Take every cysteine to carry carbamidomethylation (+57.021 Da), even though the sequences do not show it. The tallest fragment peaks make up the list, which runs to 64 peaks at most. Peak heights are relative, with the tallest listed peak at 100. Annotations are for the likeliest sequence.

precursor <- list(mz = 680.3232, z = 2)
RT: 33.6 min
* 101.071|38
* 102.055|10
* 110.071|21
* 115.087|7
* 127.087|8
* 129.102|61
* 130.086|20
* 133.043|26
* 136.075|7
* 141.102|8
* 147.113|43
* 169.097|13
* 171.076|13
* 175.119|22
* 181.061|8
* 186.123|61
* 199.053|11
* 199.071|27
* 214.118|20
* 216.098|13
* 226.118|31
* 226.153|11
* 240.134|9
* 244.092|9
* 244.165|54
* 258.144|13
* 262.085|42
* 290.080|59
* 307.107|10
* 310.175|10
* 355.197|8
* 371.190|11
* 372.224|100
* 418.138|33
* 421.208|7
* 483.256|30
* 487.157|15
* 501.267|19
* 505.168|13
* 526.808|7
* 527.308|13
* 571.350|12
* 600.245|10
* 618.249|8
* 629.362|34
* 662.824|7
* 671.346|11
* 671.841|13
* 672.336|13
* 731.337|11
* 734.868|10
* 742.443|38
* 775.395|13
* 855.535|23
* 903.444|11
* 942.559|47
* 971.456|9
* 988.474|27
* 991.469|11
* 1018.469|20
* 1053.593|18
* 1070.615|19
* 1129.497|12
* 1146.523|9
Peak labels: 101.071 is Q immonium; 102.055 is E immonium; 129.102 is y1-H2O; 130.086 is y1-NH3; 147.113 is y1; 186.123 is a2; 214.118 is b2; 226.153 is y2-H2O; 244.165 is y2; 903.444 is y9; 1018.469 is y10; 1129.497 is y11-NH3; 1146.523 is y11
Possible identities: {"NVQDGASDSEIPK": "near certain"}
Modifications: none
Elemental formula: C55H90N16O24
Calculated mass: 1358.6314 Da
Bond coverage: 5 of 12
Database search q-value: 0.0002
Neutral mass: 1358.632 Da
Stretches of unproven order: N1-V2, G5-I11
Probable second peptide in the scan: CEQSLLKEPQK, 2+, precursor 680.35. Ions: 290.080 is b2; 372.224 is y3; 418.138 is b3; 501.267 is y4; 505.168 is b4; 629.362 is y5; 731.337 is b6; 742.443 is y6; 855.535 is y7; 942.559 is y8; 988.474 is b8; 1070.615 is y9

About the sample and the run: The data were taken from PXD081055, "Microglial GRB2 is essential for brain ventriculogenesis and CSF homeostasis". Organism of origin: Mus musculus. Recorded for this sample: material: whole brain; genotype: wild type (Grb2 fl/fl control). Digestion enzyme: trypsin. MS2 spectra: HCD, acquired on Q Exactive Plus.